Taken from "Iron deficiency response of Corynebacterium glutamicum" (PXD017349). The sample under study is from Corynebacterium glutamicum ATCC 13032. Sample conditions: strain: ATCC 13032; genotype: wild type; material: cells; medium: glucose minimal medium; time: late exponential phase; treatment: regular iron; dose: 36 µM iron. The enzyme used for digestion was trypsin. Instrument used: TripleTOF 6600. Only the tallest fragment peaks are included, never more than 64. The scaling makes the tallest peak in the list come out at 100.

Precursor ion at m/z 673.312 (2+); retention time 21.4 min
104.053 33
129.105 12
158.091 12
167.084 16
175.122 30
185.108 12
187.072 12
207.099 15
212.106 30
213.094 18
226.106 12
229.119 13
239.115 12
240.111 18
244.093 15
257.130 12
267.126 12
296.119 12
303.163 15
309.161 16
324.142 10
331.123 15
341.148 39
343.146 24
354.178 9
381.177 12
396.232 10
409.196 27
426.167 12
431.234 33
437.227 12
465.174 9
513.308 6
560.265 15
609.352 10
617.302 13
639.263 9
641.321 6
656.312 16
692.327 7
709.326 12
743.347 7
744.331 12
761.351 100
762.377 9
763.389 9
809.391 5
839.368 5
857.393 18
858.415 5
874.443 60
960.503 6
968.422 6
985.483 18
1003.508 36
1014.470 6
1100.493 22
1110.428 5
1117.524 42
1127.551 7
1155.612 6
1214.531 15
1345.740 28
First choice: MPNELSGGEQQR 0.99
Formula: C53H88N18O21S
Calculated mass: 1344.6092 Da
Explained intensity: 49%
Bonds covered: 7 of 11
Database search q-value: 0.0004
Precursor neutral mass: 1344.609 Da
Residues whose order the peaks leave open: M1-P2, S6-G7, G8-E9
What each peak is:
104.053 33 immonium M
129.105 12 n/a
158.091 12 y1-NH3
167.084 16 n/a
175.122 30 y1
185.108 12 n/a
187.072 12 internal-GE
207.099 15 n/a
212.106 30 n/a
213.094 18 n/a
226.106 12 n/a
229.119 13 n/a
239.115 12 n/a
240.111 18 n/a
244.093 15 internal-NE
257.130 12 n/a
267.126 12 n/a
296.119 12 n/a
303.163 15 n/a
309.161 16 n/a
324.142 10 n/a
331.123 15 internal-SGGE
341.148 39 internal-PNE
343.146 24 b3
354.178 9 n/a
381.177 12 y7^2
396.232 10 n/a
409.196 27 n/a
426.167 12 n/a
431.234 33 y3
437.227 12 n/a
465.174 9 n/a
513.308 6 n/a
560.265 15 n/a
609.352 10 n/a
617.302 13 y5
639.263 9 n/a
641.321 6 n/a
656.312 16 y6-H2O
692.327 7 n/a
709.326 12 n/a
743.347 7 y7-H2O
744.331 12 y7-NH3
761.351 100 y7
762.377 9 n/a
763.389 9 n/a
809.391 5 n/a
839.368 5 n/a
857.393 18 n/a
858.415 5 n/a
874.443 60 y8
960.503 6 n/a
968.422 6 n/a
985.483 18 y9-H2O
1003.508 36 n/a
1014.470 6 n/a
1100.493 22 y10-NH3
1110.428 5 n/a
1117.524 42 y10
1127.551 7 n/a
1155.612 6 n/a
1214.531 15 n/a
1345.740 28 n/a